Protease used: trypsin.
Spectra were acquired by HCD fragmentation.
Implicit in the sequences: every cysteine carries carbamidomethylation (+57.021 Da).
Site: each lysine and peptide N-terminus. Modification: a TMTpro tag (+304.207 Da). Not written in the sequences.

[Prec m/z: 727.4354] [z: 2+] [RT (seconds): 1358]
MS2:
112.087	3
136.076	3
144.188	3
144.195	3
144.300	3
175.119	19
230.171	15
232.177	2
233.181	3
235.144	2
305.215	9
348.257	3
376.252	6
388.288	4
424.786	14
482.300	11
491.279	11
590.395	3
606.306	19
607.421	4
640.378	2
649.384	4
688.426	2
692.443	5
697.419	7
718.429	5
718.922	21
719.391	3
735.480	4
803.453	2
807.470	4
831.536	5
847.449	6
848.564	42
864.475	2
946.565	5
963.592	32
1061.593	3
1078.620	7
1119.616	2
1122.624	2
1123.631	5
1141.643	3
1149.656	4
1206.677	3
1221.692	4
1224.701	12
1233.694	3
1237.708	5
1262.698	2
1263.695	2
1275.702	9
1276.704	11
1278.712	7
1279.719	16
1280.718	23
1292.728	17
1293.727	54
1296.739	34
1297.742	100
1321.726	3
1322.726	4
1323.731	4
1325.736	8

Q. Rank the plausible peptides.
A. ADDIQKR - fairly confident, 90%; or ADDLQKR - doubtful, 10%
Leucine and isoleucine cannot be told apart here.

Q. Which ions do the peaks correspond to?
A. y(1) at 175.119; y(2) at 607.421; y(3) at 735.480; y(4) at 848.564; y(4)²⁺ at 424.786; y(5) at 963.592; y(5)²⁺ at 482.300; y(6) at 1078.620; b(1) at 376.252; b(2) at 491.279; b(3) at 606.306; b(4) at 719.391; b(5) at 847.449; b(6)²⁺ at 640.378; y(2)-NH3 at 590.395; y(4)-NH3 at 831.536; y(5)-NH3 at 946.565; y(6)-NH3 at 1061.593; a(1) at 348.257; parent-H2O²⁺ at 718.429; parent-NH3²⁺ at 718.922; R-NH3 immonium at 112.087; tag ion at 305.215

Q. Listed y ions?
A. y1, y2, y3, y4, y5 and y6.

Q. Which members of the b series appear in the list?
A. b1, b2, b3, b4, b5 and b6.

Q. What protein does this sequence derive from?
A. Spectrin beta chain, non-erythrocytic 1 (SPTBN1, Q01082, Homo sapiens), residues 1879 to 1885 (other genes whose proteins hold it: 1).